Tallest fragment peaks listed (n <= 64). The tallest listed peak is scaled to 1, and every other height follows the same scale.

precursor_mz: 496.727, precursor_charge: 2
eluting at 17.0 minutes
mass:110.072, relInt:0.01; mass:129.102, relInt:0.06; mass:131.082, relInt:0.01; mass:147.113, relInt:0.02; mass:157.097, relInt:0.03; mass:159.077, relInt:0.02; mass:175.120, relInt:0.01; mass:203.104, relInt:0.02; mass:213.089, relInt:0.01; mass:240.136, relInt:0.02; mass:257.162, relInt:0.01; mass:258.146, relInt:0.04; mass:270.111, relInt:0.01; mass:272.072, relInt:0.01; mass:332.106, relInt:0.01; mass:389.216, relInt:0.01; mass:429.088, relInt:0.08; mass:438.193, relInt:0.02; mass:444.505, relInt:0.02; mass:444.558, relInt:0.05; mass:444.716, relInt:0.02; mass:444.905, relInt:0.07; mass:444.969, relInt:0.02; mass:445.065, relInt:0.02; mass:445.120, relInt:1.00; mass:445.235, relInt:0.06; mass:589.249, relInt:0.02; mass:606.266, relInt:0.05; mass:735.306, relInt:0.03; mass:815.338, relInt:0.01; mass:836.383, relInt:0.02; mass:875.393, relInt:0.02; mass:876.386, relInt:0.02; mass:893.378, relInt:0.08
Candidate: VGTEC[Carbamidomethyl]GNQK [confident]
Modified residues: carbamidomethylation on C5; Molecular formula: C38H65N13O16S; Calculated monoisotopic mass: 991.4393 Da; Matched intensity: 20%; Cleavages seen: 6 of 8; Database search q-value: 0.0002; Protein match: Filamin-A (FLNA, P21333); Position in protein: 570-578; Species: Homo sapiens; Observed mass: 991.439 Da; Order taken from the database: C5-G6, N7-Q8
Peak labels:
mass:110.072, relInt:0.01, ion:unassigned; mass:129.102, relInt:0.06, ion:a2; mass:131.082, relInt:0.01, ion:unassigned; mass:147.113, relInt:0.02, ion:y1; mass:157.097, relInt:0.03, ion:b2; mass:159.077, relInt:0.02, ion:unassigned; mass:175.120, relInt:0.01, ion:unassigned; mass:203.104, relInt:0.02, ion:unassigned; mass:213.089, relInt:0.01, ion:unassigned; mass:240.136, relInt:0.02, ion:b3-H2O; mass:257.162, relInt:0.01, ion:y2-H2O; mass:258.146, relInt:0.04, ion:b3; mass:270.111, relInt:0.01, ion:unassigned; mass:272.072, relInt:0.01, ion:unassigned; mass:332.106, relInt:0.01, ion:unassigned; mass:389.216, relInt:0.01, ion:y3; mass:429.088, relInt:0.08, ion:unassigned; mass:438.193, relInt:0.02, ion:y8-H2O++; mass:444.505, relInt:0.02, ion:unassigned; mass:444.558, relInt:0.05, ion:unassigned; mass:444.716, relInt:0.02, ion:unassigned; mass:444.905, relInt:0.07, ion:unassigned; mass:444.969, relInt:0.02, ion:unassigned; mass:445.065, relInt:0.02, ion:unassigned; mass:445.120, relInt:1.00, ion:unassigned; mass:445.235, relInt:0.06, ion:unassigned; mass:589.249, relInt:0.02, ion:y5-NH3; mass:606.266, relInt:0.05, ion:y5; mass:735.306, relInt:0.03, ion:y6; mass:815.338, relInt:0.01, ion:unassigned; mass:836.383, relInt:0.02, ion:unassigned; mass:875.393, relInt:0.02, ion:unassigned; mass:876.386, relInt:0.02, ion:unassigned; mass:893.378, relInt:0.08, ion:y8

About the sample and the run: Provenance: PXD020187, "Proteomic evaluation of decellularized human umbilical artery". Sample: Homo sapiens. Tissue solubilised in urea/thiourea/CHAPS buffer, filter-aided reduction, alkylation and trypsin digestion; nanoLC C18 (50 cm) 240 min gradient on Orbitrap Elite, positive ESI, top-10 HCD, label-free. Recorded for this sample: material: umbilical artery; treatment: native (not decellularized). Digestion of the proteins employed trypsin. These are HCD spectra.